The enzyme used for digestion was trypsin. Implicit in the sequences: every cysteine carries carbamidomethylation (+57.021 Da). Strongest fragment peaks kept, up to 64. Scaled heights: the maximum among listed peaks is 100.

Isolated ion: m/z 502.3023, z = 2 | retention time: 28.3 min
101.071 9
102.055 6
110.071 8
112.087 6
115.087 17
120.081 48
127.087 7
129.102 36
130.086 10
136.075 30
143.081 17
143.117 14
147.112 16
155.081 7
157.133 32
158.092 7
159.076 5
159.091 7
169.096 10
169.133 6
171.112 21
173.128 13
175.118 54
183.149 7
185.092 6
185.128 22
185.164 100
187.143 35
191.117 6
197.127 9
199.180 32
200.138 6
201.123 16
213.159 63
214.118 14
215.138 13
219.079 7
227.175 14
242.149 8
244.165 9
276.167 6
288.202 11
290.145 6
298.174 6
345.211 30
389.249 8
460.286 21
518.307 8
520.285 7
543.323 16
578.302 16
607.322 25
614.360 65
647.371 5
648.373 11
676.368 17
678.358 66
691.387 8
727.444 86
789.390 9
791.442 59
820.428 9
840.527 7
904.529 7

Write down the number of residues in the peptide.
9 amino acid residues.

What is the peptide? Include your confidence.
* VLIAM(ox)ALTR	near certain

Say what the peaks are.
112.087 R-NH3 immonium | 158.092 y1-NH3 | 175.118 y1 | 185.164 a2 | 213.159 b2 | 276.167 y2 | 389.249 y3 | 460.286 y4 | 543.323 y5-CH4SO | 607.322 y5 | 614.360 y6-CH4SO | 678.358 y6 | 727.444 y7-CH4SO | 791.442 y7 | 840.527 y8-CH4SO | 904.529 y8

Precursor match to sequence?
By calculation the m/z is 502.3021, which means an error of +0.5 ppm.

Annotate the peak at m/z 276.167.
m/z 276.167 = y2; the last 2 residues (TR), charge 1+.

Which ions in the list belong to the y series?
y1, y2, y3, y4, y5, y6, y7 and y8.